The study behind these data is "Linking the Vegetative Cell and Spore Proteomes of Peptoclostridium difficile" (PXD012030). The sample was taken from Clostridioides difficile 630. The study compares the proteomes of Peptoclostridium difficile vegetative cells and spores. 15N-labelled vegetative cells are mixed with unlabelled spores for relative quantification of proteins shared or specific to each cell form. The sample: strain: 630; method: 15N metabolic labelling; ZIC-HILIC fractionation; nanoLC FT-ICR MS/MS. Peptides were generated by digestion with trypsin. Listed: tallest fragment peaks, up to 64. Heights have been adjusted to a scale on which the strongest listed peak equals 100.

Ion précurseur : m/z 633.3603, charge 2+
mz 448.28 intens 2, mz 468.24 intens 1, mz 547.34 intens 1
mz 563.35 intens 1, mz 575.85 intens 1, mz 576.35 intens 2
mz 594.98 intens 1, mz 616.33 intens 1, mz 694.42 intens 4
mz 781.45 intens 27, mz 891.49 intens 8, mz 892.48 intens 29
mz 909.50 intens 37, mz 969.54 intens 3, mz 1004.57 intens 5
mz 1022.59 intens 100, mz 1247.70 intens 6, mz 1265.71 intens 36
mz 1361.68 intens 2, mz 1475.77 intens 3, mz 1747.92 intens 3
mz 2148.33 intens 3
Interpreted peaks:
448.28	y4
547.34	y5 +V
694.42	y6 +F
781.45	y7 +S
909.50	y8 +Q
1022.59	y9 +I
575.85	y10 2+ +K
891.49	y8-H2O
892.48	y8-NH3
468.24	b4-NH3
1265.71	p
576.35	y10 2+ 13C
Sequences that fit:
1) DKIQSFVTSLK (secure, 99%)
Mods: none
Molecular formula: C57H96N14O18
Calculated mass: 1264.7027 Da
Precursor error: +2.6 ppm
Intensity explained: 90%
Backbone bonds with an ion: 7 of 10
Neutral mass: 1264.706 Da
Order taken from the database: T8-K11